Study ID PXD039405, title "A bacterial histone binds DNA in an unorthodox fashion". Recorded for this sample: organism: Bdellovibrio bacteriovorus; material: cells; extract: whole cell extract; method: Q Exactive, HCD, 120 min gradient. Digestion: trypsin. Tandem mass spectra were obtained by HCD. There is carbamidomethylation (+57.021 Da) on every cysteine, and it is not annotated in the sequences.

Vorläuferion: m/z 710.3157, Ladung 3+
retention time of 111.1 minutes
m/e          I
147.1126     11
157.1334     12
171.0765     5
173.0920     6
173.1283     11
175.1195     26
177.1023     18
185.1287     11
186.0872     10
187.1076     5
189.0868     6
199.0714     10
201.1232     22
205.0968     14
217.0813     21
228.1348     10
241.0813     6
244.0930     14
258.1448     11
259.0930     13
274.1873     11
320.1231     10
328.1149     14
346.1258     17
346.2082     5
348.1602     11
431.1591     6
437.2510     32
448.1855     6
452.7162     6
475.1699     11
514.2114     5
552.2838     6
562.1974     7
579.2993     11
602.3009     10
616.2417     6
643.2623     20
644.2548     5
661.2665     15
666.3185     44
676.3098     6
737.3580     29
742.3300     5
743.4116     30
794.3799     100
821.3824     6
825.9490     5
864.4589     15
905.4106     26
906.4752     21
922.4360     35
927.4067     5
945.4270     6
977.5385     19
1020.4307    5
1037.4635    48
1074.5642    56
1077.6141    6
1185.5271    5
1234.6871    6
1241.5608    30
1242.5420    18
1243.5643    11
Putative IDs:
  TDEESVVQGFDQGANDYVR	0.99
Modifications: none
Share of listed intensity explained: 65%
Species: Bdellovibrio bacteriovorus
Order not fixed by the main ion series: T1-D2, V7-Q8
Fragment annotation:
- y1, 175.1195
- internal-GF-CO, 177.1023
- internal-QG, 186.0872
- internal-SV, 187.1076
- a2, 189.0868
- b2-H2O, 199.0714
- internal-GF, 205.0968
- b2, 217.0813
- internal-VQ, 228.1348
- internal-EE-H2O, 241.0813
- internal-DQ, 244.0930
- internal-EE, 259.0930
- y2, 274.1873
- internal-GFD, 320.1231
- b3-H2O, 328.1149
- b3, 346.1258
- y3, 437.2510
- internal-QGFD, 448.1855
- y8-H2O++, 452.7162
- b4, 475.1699
- y4, 552.2838
- b5, 562.1974
- b6-H2O, 643.2623
- b6, 661.2665
- y5, 666.3185
- y12-H2O++, 676.3098
- y6, 737.3580
- b7-H2O, 742.3300
- y7, 794.3799
- y8-NH3, 905.4106
- y8, 922.4360
- b9-H2O, 927.4067
- b9, 945.4270
- y9-NH3, 1020.4307
- y9, 1037.4635
- y11, 1241.5608